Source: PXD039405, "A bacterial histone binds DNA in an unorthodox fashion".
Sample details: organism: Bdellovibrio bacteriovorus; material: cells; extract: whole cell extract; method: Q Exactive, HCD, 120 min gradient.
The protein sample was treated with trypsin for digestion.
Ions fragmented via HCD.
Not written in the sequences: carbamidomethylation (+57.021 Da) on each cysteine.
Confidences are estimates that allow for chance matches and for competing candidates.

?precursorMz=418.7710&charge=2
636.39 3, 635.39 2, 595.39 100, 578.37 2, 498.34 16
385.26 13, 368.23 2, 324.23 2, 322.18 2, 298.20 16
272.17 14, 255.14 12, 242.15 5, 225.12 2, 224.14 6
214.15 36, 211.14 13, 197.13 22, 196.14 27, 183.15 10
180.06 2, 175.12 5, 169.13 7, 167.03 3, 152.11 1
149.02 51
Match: QIPLIPR
Confidence: very high, 99%
Theoretical neutral mass: 835.5280 Da | Bonds covered: 5 of 6 | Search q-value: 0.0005 | Taxon: Bdellovibrio bacteriovorus
Matched peaks:
175.12,y1
183.15,internal IP-CO
211.14,internal IP
214.15,a2
224.14,b2-H2O
225.12,b2-NH3
242.15,b2
255.14,y2-NH3
272.17,y2
298.20,y5++
322.18,b3-NH3
324.23,internal IPL
368.23,y3-NH3
385.26,y3
498.34,y4
578.37,y5-NH3
595.39,y5